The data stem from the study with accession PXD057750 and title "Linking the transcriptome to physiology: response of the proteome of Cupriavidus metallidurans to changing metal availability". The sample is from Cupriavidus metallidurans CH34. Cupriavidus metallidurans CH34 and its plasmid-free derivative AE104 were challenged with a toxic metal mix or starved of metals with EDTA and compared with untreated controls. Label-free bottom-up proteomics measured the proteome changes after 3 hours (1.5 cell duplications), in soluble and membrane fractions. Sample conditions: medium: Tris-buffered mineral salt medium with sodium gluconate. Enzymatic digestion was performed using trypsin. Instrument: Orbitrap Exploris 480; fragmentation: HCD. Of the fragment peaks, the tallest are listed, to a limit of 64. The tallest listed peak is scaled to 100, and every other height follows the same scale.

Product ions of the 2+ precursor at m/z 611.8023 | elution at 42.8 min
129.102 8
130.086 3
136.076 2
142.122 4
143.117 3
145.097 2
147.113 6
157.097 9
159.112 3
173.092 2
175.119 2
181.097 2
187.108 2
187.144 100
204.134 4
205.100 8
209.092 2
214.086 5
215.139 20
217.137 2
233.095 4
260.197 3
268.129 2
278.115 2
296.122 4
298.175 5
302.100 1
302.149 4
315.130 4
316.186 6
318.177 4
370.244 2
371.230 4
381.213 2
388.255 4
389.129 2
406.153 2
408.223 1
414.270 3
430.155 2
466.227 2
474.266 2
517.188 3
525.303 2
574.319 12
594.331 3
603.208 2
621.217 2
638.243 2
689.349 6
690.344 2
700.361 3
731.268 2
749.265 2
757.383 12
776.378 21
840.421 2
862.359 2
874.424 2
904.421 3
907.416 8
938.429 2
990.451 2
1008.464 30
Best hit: TITMSDGEQLK
Certainty: 99%
Modified residues: none
Chemical formula: C50H87N13O20S
Theoretical neutral mass: 1221.5911 Da
Precursor mass error: -0.9 ppm
Explained intensity: 69%
Backbone bonds with an ion: 8 of 10
Source protein: Formate-dependent phosphoribosylglycinamide formyltransferase (purT, Q1LMC7)
Protein positions: 58-68
Taxon: Cupriavidus metallidurans
Order not fixed by the main ion series: T1-I2, G7-E8
Matched peaks:
y1-H2O: 129.102
y1-NH3: 130.086
y1: 147.113
a2: 187.144
internal TM-CO: 205.100
b2: 215.139
internal TM: 233.095
y2: 260.197
b3-H2O: 298.175
internal DGE: 302.100
internal GEQ: 315.130
b3: 316.186
y3-H2O: 370.244
y3-NH3: 371.230
y3: 388.255
internal SDGE: 389.129
internal DGEQ: 430.155
y5: 574.319
y6: 689.349
y7: 776.378
y8: 907.416
y9-H2O: 990.451
y9: 1008.464
Likely co-fragmented peptide: ATFM[Oxidation]GPEGVGNK (2+), giving b2 173.092, y3 318.177, y5 474.266, y7 700.361, y8 757.383, y9 904.421